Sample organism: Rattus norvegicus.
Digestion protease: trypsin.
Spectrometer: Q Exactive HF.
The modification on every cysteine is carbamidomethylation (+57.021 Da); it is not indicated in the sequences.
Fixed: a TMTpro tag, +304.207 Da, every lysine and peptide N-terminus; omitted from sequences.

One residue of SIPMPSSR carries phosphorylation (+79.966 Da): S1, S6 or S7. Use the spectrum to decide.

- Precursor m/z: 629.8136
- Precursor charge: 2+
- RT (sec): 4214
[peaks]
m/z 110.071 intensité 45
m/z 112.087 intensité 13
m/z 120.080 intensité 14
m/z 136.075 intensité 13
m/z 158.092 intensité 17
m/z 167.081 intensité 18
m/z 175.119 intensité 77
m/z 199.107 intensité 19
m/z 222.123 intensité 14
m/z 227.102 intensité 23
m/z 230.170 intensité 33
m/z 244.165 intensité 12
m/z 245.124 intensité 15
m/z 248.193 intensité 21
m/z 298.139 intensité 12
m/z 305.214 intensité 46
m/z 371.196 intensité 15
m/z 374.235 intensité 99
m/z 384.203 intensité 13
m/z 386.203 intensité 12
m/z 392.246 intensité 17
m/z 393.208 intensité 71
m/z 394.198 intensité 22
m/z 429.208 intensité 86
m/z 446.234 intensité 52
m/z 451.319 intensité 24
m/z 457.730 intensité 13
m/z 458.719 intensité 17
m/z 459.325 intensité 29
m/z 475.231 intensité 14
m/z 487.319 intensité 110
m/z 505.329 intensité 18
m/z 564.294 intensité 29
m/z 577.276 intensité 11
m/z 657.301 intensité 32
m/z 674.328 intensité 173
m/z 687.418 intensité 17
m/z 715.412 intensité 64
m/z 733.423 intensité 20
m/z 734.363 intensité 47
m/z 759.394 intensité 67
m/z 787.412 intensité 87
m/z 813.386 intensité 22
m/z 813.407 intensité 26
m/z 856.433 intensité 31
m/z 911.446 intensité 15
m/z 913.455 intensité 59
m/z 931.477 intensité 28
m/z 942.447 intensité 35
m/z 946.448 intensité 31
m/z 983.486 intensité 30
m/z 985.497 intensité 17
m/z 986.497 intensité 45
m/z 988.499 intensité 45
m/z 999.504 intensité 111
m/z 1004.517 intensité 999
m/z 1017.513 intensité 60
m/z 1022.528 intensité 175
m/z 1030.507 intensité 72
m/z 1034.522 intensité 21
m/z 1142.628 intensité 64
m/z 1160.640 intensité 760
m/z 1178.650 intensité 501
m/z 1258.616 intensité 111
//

The evidence from y4 at 446.234, y6 at 674.328 and y7 at 787.412 fits S1 and not S6. The assignment to S1 agrees with y4 at 446.234, y6 at 674.328 and y7 at 787.412, while the assignment to S7 does not. Modification site S1, peptide S(ph)IPMPSSR.

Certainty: 99%
Peak assignments:
m/z 175.119: y1
m/z 446.234: y4
m/z 577.276: y5
m/z 674.328: y6
m/z 787.412: y7
m/z 813.386: b4
m/z 158.092: y1-NH3
m/z 245.124: y2-NH3
m/z 429.208: y4-NH3
m/z 657.301: y6-NH3
m/z 487.319: b2-H3PO4
m/z 715.412: b4-H3PO4
m/z 1258.616: parent
m/z 112.087: imm. R-NH3
m/z 305.214: intact tag